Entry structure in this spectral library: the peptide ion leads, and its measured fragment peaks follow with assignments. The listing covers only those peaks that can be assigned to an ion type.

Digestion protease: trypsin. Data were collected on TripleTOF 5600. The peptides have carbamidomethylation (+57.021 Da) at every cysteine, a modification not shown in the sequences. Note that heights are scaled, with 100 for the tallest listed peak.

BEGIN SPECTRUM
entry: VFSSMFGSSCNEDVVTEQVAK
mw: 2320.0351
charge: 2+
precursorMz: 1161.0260
#m/z Relative ion
218.152 1 y2
317.218 1 y3
445.278 2 y4
534.239 2 b5-H2O
552.249 2 b5
574.323 2 y5
675.367 6 y6
681.299 2 b6-H2O
699.321 2 b6
774.438 5 y7
825.360 1 b8-H2O
843.378 2 b8
873.505 2 y8
912.394 1 b9-H2O
988.521 2 y9
1117.577 1 y10
1231.613 3 y11
1333.522 1 b12
1391.651 3 y12
1478.683 5 y13
1547.621 2 b14
1565.724 2 y14
1604.740 1 y15-H2O
1622.730 7 y15
1628.646 1 b15-H2O
1646.682 4 b15
1769.812 5 y16
1876.767 1 b17
1987.874 1 y18
2074.914 1 y19
2321.044 100 p
END SPECTRUM
Posterior probability: 0.99

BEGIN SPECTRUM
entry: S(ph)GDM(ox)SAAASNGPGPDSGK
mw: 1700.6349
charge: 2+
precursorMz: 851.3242
#m/z Relative ion
242.077 4 b3-H3PO4
291.166 4 y3
389.106 3 b4-H3PO4
503.247 4 y5
547.185 5 b6-H3PO4
560.277 5 y6
618.212 8 b7-H3PO4
627.150 5 b6-H2O
657.322 8 y7
689.263 11 b8-H3PO4
714.333 6 y8
828.391 8 y9
842.828 5 p-NH3^2
915.429 16 y10
986.462 12 y11
1040.448 4 y12-NH3
1057.507 21 y12
1128.530 8 y13
1215.571 11 y14
1701.653 100 p
END SPECTRUM
Posterior probability: 0.99

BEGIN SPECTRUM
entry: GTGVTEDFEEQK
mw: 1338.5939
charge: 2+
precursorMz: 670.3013
#m/z Relative ion
129.103 46 y1-H2O
216.095 22 b3
258.147 56 y2-NH3
287.168 58 a4
315.167 47 b4
346.126 42 internal TED
386.205 29 y3-H2O
404.213 33 y3
416.213 27 b5
533.248 27 y4
661.803 69 p-NH3^2
680.319 61 y5
795.356 53 y6
924.395 32 y7
1025.442 100 y8
END SPECTRUM
Posterior probability: 0.99